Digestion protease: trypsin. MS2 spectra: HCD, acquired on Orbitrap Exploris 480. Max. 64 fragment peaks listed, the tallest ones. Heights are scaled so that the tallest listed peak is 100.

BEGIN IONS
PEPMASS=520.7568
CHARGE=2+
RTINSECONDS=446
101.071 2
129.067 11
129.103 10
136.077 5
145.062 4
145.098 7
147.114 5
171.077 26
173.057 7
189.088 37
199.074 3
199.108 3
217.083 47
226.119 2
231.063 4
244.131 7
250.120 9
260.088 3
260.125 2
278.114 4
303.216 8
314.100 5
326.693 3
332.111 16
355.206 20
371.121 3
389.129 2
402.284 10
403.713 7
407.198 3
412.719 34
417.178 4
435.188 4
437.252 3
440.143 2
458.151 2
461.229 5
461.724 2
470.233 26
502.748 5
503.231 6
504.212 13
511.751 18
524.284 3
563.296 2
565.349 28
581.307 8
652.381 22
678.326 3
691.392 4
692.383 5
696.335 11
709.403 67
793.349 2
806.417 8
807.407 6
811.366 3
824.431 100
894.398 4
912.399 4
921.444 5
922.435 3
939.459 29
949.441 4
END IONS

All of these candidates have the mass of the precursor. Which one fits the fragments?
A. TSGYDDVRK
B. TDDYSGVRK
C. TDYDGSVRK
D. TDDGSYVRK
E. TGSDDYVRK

Select D (TDDGSYVRK).

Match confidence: near certain
What each peak is:
- y1-H2O, 129.103
- imm(Y), 136.077
- int(GS), 145.062
- y1, 147.114
- int(DG), 173.057
- a2, 189.088
- b2-H2O, 199.074
- b2, 217.083
- int(DD), 231.063
- int(DGS), 260.088
- y2, 303.216
- b3-H2O, 314.100
- y5++, 326.693
- b3, 332.111
- y6++, 355.206
- b4-H2O, 371.121
- b4, 389.129
- y3, 402.284
- y7-H2O++, 403.713
- y7++, 412.719
- b5-H2O, 458.151
- y8-H2O++, 461.229
- y8-NH3++, 461.724
- y8++, 470.233
- precursor-H2O++, 511.751
- y4, 565.349
- y5, 652.381
- y6-H2O, 691.392
- y6, 709.403
- y7-H2O, 806.417
- y7-NH3, 807.407
- y7, 824.431
- b8, 894.398
- y8-H2O, 921.444
- y8-NH3, 922.435
- y8, 939.459